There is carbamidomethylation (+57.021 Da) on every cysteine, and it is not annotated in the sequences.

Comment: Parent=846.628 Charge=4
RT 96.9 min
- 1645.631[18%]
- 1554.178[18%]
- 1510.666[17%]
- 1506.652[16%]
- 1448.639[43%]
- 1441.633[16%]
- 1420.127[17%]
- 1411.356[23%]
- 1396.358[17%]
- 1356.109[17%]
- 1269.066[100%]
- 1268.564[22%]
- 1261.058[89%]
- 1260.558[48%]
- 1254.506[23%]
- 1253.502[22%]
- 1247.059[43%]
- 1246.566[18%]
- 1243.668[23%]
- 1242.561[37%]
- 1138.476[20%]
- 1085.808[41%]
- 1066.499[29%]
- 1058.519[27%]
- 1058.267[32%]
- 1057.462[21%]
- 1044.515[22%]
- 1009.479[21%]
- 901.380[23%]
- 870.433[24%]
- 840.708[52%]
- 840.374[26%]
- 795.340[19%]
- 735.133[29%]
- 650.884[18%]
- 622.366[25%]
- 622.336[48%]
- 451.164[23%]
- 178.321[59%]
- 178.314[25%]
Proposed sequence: NFSHYEDLDDNYDKRPSAWIEPEGDWGK
Conf.: highly likely
Runners-up: none close
Modified residues: none | Formula: C151H207N39O51 | Calculated monoisotopic mass: 3382.4803 Da | Explained intensity: 27%
Annotated peaks: z8 = 901.380 | z15^2 = 870.433 | z17^2 = 1009.479 | z18^2 = 1066.499 | z24^2 = 1441.633 | c6 = 795.340 | c9 = 1138.476 | c10 = 1253.502 | c13 = 1645.631 | c17^2 = 1057.462 | c20^2 = 1242.561 | c23^2 = 1420.127 | c24^2 = 1448.639 | c10 M+1 = 1254.506

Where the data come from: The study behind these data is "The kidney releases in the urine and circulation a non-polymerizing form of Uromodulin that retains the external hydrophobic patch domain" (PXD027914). The sample: organism: Homo sapiens; method: Orbitrap Fusion Lumos, trypsin digest, EThcD. Enzyme: trypsin. Fragmentation by EThcD.